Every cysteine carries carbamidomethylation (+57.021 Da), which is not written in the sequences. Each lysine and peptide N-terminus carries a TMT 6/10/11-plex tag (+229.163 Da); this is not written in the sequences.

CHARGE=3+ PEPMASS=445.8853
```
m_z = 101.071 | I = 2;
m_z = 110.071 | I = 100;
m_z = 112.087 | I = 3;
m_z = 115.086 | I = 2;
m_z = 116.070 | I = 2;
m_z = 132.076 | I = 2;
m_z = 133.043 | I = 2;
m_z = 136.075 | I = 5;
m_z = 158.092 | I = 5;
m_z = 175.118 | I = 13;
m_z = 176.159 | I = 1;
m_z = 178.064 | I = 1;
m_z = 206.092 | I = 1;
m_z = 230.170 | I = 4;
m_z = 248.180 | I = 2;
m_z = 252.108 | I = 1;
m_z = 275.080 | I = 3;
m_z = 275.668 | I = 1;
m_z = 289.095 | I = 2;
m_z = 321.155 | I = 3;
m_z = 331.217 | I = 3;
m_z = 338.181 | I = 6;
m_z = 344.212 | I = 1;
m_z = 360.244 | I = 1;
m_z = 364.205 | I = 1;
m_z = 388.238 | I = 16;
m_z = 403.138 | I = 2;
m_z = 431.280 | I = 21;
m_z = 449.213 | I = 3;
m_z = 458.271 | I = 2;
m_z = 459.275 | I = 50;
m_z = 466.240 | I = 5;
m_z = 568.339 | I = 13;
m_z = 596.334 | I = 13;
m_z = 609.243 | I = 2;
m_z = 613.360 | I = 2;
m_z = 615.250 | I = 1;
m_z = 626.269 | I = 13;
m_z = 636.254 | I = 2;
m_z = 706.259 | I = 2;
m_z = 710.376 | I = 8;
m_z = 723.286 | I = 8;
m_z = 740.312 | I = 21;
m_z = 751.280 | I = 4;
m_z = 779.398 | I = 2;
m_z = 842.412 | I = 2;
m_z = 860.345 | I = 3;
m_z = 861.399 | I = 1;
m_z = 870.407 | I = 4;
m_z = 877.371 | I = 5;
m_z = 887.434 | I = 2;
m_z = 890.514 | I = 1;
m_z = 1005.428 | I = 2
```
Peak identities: 175.118 -> y1 +R, 338.181 -> y2 +Y, 466.240 -> y3 +Q, 626.269 -> y4 +C, 740.312 -> y5 +N, 877.371 -> y6 +H, 1005.428 -> y8 +GA, 331.217 -> b1 +T, 388.238 -> b2 +G, 459.275 -> b3 +A, 596.334 -> b4 +H, 710.376 -> b5 +N, 870.407 -> b6 +C, 158.092 -> y1-NH3, 321.155 -> y2-NH3, 449.213 -> y3-NH3, 609.243 -> y4-NH3, 723.286 -> y5-NH3, 860.345 -> y6-NH3, 360.244 -> a2, 431.280 -> a3, 568.339 -> a4, 842.412 -> a6, 252.108 -> int(HN), 275.080 -> int(NC), 289.095 -> int(CQ), 403.138 -> int(NCQ), 101.071 -> Imm-Q, 110.071 -> Imm-H, 112.087 -> Imm-R-NH3, 133.043 -> Imm-C(cam), 136.075 -> Imm-Y, 230.170 -> whole tag
Ranking:
- TGAHNCQYR	99%
Calculated mass: 1334.6353 Da
Share of listed intensity explained: 91%
Backbone bonds with an ion: 8 of 8
Source protein: Uncharacterized protein (NEMVEDRAFT_v1g212, A7SBZ1)
Species: Nematostella vectensis
Stretches of unproven order: none

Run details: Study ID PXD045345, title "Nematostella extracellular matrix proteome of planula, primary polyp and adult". Sample species: Nematostella vectensis. The protease used was trypsin. The spectra were recorded on Q Exactive.